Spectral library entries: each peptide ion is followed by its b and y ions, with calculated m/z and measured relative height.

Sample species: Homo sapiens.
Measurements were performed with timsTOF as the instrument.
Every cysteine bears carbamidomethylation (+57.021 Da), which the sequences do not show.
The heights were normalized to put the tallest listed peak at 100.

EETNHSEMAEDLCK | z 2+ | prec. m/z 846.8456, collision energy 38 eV
420.228  20% y3
474.183  68% b4
535.254  33% y4
611.242  46% b5
664.297  54% y5
698.274  29% b6
735.334  100% y6
827.317  27% b7
866.375  65% y7
958.357  39% b8
1029.394  17% b9
1273.464  41% b11
1386.548  40% b12

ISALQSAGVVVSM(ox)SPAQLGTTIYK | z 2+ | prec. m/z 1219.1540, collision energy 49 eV
423.260  68% y3
524.308  78% y4
682.377  67% y6
795.461  100% y7
827.462  40% b9
1025.599  79% b11
1091.609  29% y10
1178.642  52% y11
1325.677  38% y12

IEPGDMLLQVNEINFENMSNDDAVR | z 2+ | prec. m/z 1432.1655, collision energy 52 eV
643.276  100% b6
869.444  52% b8
997.502  62% b9
1096.571  78% b10
1297.548  34% y11

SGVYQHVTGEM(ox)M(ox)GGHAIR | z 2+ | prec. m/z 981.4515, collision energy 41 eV
359.240  70% y3
407.193  70% b4
535.251  30% b5
672.310  61% b6
771.378  39% b7
872.426  46% b8
904.413  100% y8
1090.477  39% y10
1191.525  54% y11
1466.604  44% b14

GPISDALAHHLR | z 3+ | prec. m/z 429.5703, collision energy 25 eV
288.203  41% y2
317.183  40% y5^2
355.198  10% b4
373.725  21% y6^2
409.243  22% y7^2
425.262  51% y3
466.757  31% y8^2
470.225  25% b5
500.254  29% b10^2
510.273  42% y9^2
562.321  100% y4
566.815  47% y10^2
615.341  38% y11^2
633.358  29% y5
654.346  27% b7
746.442  28% y6
817.479  28% y7
862.442  14% b9
932.506  17% y8
1019.538  15% y9

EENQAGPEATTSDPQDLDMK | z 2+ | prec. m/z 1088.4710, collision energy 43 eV
278.153  57% y2
393.180  85% y3
501.194  100% b4
506.264  65% y4
572.231  100% b5
621.291  92% y5
629.253  79% b6
749.350  90% y6
846.403  85% y7
855.348  54% b8
926.385  57% b9
961.430  74% y8
1048.462  100% y9
1128.480  42% b11
1149.509  73% y10
1250.557  85% y11
1321.594  56% y12
1330.539  82% b13
1547.689  38% y14
1604.711  31% y15

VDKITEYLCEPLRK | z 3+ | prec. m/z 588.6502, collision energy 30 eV
257.179  30% y4^2
343.198  38% b3
401.716  33% y6^2
416.298  15% y3
456.282  26% b4
458.258  32% y7^2
481.763  19% b8^2
513.351  67% y4
539.789  59% y8^2
557.329  16% b5
626.300  34% b10^2
642.393  49% y5
654.834  78% y10^2
686.372  24% b6
711.376  62% y11^2
731.368  12% b12^2
775.424  35% y12^2
802.424  100% y6
809.419  29% b13^2
832.937  20% y13^2
849.435  46% b7
915.508  27% y7
962.519  13% b8
1078.571  17% y8

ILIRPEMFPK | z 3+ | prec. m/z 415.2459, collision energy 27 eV
244.166  59% y2
326.162  80% y5^2
374.689  93% y6^2
391.234  62% y3
452.739  57% y7^2
496.361  54% b4
509.281  93% y8^2
565.823  100% y9^2
722.456  20% b6
748.370  28% y6
904.471  28% y7
1017.555  23% y8

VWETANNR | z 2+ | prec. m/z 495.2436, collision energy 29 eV
286.155  25% b2
403.205  16% y3
415.198  9% b3
474.242  40% y4
575.290  23% y5
704.332  100% y6
890.411  10% y7

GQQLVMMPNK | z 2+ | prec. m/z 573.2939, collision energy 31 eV
261.156  18% y2
314.146  45% b3
358.208  100% y3
427.230  14% b4
489.249  30% y4
526.298  27% b5
620.289  60% y5
657.339  4% b6
719.358  87% y6
788.379  18% b7
832.442  51% y7
960.501  23% y8

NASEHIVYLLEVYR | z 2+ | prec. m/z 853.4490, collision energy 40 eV
437.251  54% y3
539.221  57% b5
566.293  62% y4
652.305  67% b6
679.377  56% y5
751.373  50% b7
792.461  42% y6
955.525  51% y7
1054.593  98% y8
1140.605  100% b10
1167.677  45% y9

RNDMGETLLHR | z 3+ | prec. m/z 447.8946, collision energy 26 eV
269.677  73% y4^2
312.178  49% y2
320.200  83% y5^2
386.178  100% b3
425.262  33% y3
517.219  25% b4
538.346  68% y4
574.240  54% b5
639.394  44% y5
703.283  47% b6
768.436  38% y6
804.331  34% b7
917.415  28% b8
1071.525  21% y9

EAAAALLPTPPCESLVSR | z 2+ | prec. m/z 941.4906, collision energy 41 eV
343.161  45% b4
414.198  55% b5
527.282  42% b6
640.366  74% b7
838.467  29% b9
850.409  30% y7
947.461  22% y8
1032.572  21% b11
1044.514  63% y9
1145.562  24% y10
1192.603  25% b12
1242.615  100% y11
1355.699  21% y12
1468.783  16% y13
1610.857  15% y15